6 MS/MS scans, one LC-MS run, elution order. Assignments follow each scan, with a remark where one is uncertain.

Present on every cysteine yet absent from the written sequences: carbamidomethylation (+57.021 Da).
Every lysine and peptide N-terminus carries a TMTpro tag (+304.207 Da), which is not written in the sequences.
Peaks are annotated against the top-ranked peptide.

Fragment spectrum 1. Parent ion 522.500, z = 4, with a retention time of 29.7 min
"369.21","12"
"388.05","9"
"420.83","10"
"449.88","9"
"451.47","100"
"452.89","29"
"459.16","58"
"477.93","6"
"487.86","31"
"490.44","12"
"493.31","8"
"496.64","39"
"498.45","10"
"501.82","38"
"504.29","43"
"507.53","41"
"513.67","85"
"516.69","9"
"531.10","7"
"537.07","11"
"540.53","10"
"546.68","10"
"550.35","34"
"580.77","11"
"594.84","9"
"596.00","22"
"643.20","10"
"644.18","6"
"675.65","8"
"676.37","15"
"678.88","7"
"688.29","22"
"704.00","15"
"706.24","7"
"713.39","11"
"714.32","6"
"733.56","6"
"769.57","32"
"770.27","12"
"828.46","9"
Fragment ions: no ion series assigned
Potential peptides: not identified

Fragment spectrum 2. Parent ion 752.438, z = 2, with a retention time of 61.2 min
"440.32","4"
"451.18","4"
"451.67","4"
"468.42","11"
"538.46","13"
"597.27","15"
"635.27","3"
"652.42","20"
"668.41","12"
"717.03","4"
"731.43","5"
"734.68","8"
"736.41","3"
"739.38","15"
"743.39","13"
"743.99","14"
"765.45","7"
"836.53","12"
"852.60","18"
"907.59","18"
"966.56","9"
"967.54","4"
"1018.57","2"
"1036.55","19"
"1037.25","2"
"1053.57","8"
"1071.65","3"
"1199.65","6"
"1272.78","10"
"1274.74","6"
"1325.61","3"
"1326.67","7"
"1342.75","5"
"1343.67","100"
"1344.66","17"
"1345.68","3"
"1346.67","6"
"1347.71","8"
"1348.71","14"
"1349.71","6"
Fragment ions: 538.46 -> y2 +SK | 652.42 -> y3 +N | 765.45 -> y4 +L | 836.53 -> y5 +A | 907.59 -> y6 +A | 468.42 -> b1 +Y | 597.27 -> b2 +E | 668.41 -> b3 +A | 739.38 -> b4 +A | 852.60 -> b5 +L | 966.56 -> b6 +N | 1053.57 -> b7 +S | 1018.57 -> y7-H2O | 440.32 -> a1 | 1036.55 -> y7 or b7-NH3 | 743.39 -> precursor-H2O++ | 967.54 -> b6 iso1
Potential peptides:
#1 YEAALNSK (confidence 0.99)
Cleavages seen: 7 of 7; Peptide ends: one end was not made by the enzyme; Order not fixed by the main ion series: none

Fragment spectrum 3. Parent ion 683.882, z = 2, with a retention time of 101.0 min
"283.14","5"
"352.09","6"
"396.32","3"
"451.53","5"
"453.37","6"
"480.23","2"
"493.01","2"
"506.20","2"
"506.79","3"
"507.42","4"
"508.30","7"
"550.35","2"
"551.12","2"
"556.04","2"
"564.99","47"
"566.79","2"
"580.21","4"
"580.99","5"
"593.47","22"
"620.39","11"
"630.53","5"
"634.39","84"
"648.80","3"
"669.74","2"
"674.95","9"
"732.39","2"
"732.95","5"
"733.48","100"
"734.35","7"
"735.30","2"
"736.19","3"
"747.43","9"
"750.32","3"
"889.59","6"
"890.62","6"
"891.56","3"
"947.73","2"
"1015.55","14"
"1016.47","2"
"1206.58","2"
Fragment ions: 352.09 -> y3 +LGY | 480.23 -> y4 +Q | 634.39 -> y6 +PG | 747.43 -> y7 +L | 620.39 -> b3 +TDV | 733.48 -> b4 +L | 1015.55 -> b7 +PGQ | 674.95 -> precursor-H2O++ | 734.35 -> b4 iso1 | 1016.47 -> b7 iso1
Potential peptides:
#1 TDVLPGQLGY (confidence 0.80)

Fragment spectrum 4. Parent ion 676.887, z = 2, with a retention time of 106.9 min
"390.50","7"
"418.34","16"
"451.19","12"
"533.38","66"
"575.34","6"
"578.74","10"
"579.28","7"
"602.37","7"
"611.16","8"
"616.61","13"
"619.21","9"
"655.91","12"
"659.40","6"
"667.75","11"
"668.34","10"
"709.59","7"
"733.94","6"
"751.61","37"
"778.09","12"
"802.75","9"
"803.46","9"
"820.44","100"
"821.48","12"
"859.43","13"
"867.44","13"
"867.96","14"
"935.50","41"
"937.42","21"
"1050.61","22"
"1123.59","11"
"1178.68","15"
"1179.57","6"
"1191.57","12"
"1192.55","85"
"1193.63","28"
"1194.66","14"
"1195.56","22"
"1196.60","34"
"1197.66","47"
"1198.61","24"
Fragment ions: 602.37 -> y4 | 820.44 -> y6 +AF | 935.50 -> y7 +D | 418.34 -> b1 +I | 533.38 -> b2 +D | 751.61 -> b4 +AF | 937.42 -> b5 +W | 1050.61 -> b6 +L | 1178.68 -> b7 +Q | 803.46 -> y6-NH3 | 390.50 -> a1 | 667.75 -> precursor-H2O++ | 821.48 -> y6 iso1 | 1179.57 -> b7 iso1
Potential peptides:
#1 IDAFWLQR (confidence 0.99)
Cleavages seen: 6 of 7; Peptide ends: one end was not made by the enzyme; Order not fixed by the main ion series: A3-F4

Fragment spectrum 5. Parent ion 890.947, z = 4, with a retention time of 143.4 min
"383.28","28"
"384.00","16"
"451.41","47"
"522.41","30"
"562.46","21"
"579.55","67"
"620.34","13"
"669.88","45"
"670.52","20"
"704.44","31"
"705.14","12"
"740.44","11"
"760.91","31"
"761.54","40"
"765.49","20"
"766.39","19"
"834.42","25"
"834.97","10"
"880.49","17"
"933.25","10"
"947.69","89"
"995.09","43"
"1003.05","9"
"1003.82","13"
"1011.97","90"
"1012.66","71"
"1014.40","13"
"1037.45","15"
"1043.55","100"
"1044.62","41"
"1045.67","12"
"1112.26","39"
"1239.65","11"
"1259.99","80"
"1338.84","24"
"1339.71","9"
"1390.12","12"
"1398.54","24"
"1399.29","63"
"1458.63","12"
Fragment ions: 451.41 -> y1 +K | 579.55 -> y2 +Q | 765.49 -> y3 +W | 383.28 -> y3++ | 947.69 -> y13++ | 1011.97 -> y14++ +E | 1112.26 -> y16++ +SI | 1259.99 -> y19++ +PVV | 880.49 -> b5 | 1043.55 -> b6 +Y | 1239.65 -> b8 +PV | 1338.84 -> b9 +V | 834.42 -> b12++ +SIE | 1014.40 -> b15++ +DPF | 562.46 -> y2-NH3 | 1003.05 -> y14-H2O++ | 620.34 -> b3-H2O or b8++ | 1398.54 -> y21++ or b22++ | 1044.62 -> b6 iso1 | 1339.71 -> b9 iso1
Potential peptides:
#1 SFVQNYPVVSIEDPFDQDD[-18.0106]WGAWQK (confidence 0.10)
#2 SFVQNYPVVSIEDPFD[-18.0106]QDDWGAWQK (confidence 0.10)
#3 SFVQNYPVVSIEDPFDQD[-18.0106]DWGAWQK (confidence 0.10)
#4 SFVQNYPVVSIED[-18.0106]PFDQDDWGAWQK (confidence 0.05)

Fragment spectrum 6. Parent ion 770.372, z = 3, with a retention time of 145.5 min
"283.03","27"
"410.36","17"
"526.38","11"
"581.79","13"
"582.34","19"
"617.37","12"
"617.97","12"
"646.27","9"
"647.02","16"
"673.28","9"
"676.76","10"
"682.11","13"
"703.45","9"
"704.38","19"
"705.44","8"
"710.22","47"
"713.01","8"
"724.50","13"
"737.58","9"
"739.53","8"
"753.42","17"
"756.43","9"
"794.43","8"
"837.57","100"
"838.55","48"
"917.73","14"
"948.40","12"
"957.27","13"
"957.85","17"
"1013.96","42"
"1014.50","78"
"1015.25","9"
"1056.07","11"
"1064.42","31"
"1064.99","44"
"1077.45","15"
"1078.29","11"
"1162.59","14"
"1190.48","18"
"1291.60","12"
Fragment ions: 283.03 -> y2 +TY | 724.50 -> b4 | 837.57 -> b5 +L | 1162.59 -> b8 +PEV | 581.79 -> b8++ | 617.37 -> b9++ +A | 682.11 -> b10++ +E | 957.85 -> b14++ | 1013.96 -> b15++ +I | 1064.99 -> b16++ +T | 948.40 -> b14-H2O++ | 838.55 -> b5 iso1
Potential peptides:
#1 GNFTLPEVAECFDEITY (confidence 0.90)
Cleavages seen: 8 of 16; Peptide ends: one end was not made by the enzyme; Order not fixed by the main ion series: G1-T4, P6-V8, C11-E14

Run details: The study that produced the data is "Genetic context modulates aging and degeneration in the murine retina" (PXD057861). The sample was obtained from Mus musculus. Recorded for this sample: material: retina; mixed conditions: nine mouse strains at 4, 12 and 18 months, both sexes, plus pooled carrier channel. Digestion protease: trypsin. Instrument used: Orbitrap Eclipse. Fragmentation used: CID. Fragment masses are of low resolution, good to about 0.5 m/z.